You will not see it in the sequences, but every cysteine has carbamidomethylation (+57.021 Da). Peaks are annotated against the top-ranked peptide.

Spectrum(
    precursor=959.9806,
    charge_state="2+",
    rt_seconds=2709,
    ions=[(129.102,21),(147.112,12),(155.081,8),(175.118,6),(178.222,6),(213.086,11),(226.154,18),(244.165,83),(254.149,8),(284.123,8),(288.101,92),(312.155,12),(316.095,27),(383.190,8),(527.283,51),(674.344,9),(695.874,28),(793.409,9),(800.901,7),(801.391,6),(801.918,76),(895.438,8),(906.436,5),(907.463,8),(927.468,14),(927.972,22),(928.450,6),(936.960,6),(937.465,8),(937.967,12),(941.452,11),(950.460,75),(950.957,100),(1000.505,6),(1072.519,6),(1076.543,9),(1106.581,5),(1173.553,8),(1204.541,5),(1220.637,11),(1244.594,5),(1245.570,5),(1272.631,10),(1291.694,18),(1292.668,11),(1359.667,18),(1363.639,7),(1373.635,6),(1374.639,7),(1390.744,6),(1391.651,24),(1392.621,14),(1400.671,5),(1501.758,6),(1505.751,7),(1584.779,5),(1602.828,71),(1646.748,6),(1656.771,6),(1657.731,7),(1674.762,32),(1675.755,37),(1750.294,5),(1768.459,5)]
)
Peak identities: 129.102 y1-18; 147.112 y1; 155.081 PG internal; 213.086 PD internal; 226.154 y2-18; 244.165 y2; 254.149 GVP internal; 284.123 PGE internal; 312.155 VPD internal; 383.190 PDVA internal; 527.283 y5; 674.344 y6; 695.874 y12^2; 793.409 y14-17^2; 801.918 y14^2; 950.957 precursor-18^2; 1106.581 y9; 1220.637 y10; 1291.694 y11; 1374.639 b12-18; 1390.744 y12; 1505.751 y13; 1602.828 y14
ID: CGVPDVANYRLFPGEPK
Probability: 99%
PTMs: only the fixed ones
Formula: C86H131N23O25S
Monoisotopic mass: 1917.9407 Da
Precursor mass error: +3.1 ppm
Intensity explained: 51%
Bond coverage: 10 of 16
Precursor neutral mass: 1917.947 Da
Order taken from the database: C1-V3, Y9-L11, P13-E15

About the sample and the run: The sample: run type: standard. Note that fragmentation was by HCD. The sample consists of synthetic peptides.